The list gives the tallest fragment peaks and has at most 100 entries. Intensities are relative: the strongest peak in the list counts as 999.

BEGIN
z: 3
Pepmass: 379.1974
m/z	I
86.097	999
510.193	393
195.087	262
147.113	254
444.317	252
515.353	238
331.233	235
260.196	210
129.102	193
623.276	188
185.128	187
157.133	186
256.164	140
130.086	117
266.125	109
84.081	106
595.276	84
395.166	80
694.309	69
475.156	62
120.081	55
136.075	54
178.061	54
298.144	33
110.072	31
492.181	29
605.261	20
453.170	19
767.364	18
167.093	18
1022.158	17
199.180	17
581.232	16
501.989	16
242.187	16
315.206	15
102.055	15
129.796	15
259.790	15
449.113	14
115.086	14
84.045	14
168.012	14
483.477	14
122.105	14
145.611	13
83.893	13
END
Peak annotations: nothing assigned
Assignment: no confident match
Neutral mass: 1134.570 Da

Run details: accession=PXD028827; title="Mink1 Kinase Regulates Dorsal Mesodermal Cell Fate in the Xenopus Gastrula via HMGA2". Sample species: Xenopus tropicalis. Recorded for this sample: material: whole embryo lysate, soluble fraction; genotype: mink1 crispant; treatment: Cas9 with mink1 sgRNA injection; time: stage 10. The mass spectrometer used for acquisition was LTQ Orbitrap Elite.